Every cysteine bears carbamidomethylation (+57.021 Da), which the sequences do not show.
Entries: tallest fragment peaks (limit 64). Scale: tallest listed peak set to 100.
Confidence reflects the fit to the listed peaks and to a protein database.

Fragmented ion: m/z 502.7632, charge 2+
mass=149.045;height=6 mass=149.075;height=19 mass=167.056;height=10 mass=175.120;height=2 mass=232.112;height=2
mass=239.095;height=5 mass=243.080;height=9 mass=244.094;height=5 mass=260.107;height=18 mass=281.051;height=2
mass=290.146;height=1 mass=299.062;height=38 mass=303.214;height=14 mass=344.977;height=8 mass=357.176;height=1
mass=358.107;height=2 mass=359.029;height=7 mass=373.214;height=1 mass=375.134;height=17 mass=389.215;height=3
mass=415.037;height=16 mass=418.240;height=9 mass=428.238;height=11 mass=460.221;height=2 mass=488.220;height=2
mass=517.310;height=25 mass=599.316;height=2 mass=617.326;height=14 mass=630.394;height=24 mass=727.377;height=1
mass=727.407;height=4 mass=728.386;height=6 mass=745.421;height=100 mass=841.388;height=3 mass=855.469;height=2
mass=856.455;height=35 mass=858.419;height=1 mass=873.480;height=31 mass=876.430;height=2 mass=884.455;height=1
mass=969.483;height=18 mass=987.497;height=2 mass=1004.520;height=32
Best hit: MQDIVDRK
Probability correct: 0.99
Mods: none; Molecular formula: C41H73N13O14S; Calculated monoisotopic mass: 1003.5121 Da; Mass error: -0.2 ppm; Matched intensity: 68%; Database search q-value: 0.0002; Neutral mass: 1003.512 Da; Residues whose order the peaks leave open: none
Peak labels: 232.112 is a2, 243.080 is b2-NH3, 244.094 is int QD, 260.107 is b2, 303.214 is y2, 357.176 is int QDI, 358.107 is b3-NH3, 373.214 is y6(2+), 375.134 is b3, 418.240 is y3, 428.238 is y7-H2O(2+), 460.221 is a4, 488.220 is b4, 517.310 is y4, 630.394 is y5, 727.407 is y6-H2O, 745.421 is y6, 841.388 is b7-NH3, 855.469 is y7-H2O, 856.455 is y7-NH3, 858.419 is b7, 873.480 is y7, 1004.520 is precursor

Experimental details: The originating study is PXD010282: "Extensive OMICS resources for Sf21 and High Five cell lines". The study covers Spodoptera frugiperda and Trichoplusia ni. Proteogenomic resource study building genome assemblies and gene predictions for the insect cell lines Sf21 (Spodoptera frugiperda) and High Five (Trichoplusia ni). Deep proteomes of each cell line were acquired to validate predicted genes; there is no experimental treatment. Experimental condition: strain: High Five; material: cells; extract: tryptic peptides, high pH reversed-phase prefractionated; method: MaxQuant Andromeda peak list, HCD FTMS. Protein cleavage by trypsin. These are deconvoluted peaks, so an ion of higher charge, the precursor included, can appear at its 1+ m/z.